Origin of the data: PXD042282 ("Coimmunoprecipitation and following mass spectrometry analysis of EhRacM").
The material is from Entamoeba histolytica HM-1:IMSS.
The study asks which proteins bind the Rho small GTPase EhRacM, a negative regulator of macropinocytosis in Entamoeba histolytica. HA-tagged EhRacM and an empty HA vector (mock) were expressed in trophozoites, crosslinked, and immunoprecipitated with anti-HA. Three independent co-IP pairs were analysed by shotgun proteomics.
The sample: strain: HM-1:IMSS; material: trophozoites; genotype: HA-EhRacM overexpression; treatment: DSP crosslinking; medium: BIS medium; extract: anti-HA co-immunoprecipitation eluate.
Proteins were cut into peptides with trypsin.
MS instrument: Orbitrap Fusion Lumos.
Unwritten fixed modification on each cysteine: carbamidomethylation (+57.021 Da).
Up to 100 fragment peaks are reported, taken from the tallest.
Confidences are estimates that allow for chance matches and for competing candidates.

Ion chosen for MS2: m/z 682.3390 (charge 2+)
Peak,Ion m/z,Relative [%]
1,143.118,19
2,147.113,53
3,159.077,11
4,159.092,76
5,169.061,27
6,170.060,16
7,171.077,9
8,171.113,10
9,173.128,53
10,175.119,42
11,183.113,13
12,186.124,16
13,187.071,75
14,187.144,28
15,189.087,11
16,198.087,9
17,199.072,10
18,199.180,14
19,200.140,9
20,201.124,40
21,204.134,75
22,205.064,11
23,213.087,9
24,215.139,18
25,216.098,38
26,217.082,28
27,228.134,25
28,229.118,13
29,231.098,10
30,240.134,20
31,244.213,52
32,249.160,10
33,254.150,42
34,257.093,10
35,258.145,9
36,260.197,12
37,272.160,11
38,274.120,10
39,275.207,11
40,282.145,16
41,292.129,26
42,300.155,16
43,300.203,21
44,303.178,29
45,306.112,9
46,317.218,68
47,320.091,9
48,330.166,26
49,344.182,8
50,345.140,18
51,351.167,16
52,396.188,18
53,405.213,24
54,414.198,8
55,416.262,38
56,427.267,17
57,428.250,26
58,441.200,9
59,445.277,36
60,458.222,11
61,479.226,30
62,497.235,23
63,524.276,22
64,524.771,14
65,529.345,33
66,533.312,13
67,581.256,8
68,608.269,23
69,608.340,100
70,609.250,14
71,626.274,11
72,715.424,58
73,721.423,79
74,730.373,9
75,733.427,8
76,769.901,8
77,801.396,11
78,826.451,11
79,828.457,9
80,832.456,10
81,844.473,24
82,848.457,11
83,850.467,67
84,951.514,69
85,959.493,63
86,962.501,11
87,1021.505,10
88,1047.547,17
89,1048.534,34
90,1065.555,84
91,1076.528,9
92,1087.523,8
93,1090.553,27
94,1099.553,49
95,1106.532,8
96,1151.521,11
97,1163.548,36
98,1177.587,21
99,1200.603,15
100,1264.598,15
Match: VTGM[Oxidation]DEWLLQR
Reliability: 0.99
Modified residues: oxidation on M4; Calculated monoisotopic mass: 1362.6602 Da; Bond coverage: 10 of 10; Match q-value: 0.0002; Measured neutral mass: 1362.663 Da; Order not shown by the fragments: none
Explained peaks: {"159.092": "immonium W", "173.128": "a2+", "175.119": "y1+", "183.113": "b2-H2O+", "201.124": "b2+", "240.134": "b3-H2O+", "258.145": "b3+", "303.178": "y2+", "306.112": "int(TGM[Oxidation])", "320.091": "int(GM[Oxidation]D)", "416.262": "y3+", "529.345": "y4+", "715.424": "y5+", "826.451": "y6-H2O+", "844.473": "y6+", "959.493": "y7+", "1099.553": "y9-CH4SO+", "1106.532": "y8+", "1163.548": "y9+", "1200.603": "y10-CH4SO+", "1264.598": "y10+"}
Apparently also in the isolation window: EGINTEIYQLGK, charge 2, m/z 682.86; its peaks: y1+ 147.113, b2+ 187.071, y2+ 204.134, b3+ 300.155, y3+ 317.218, b4+ 414.198, y4+ 445.277, y5+ 608.340, y6+ 721.423, y7+ 850.467, y8+ 951.514, y9+ 1065.555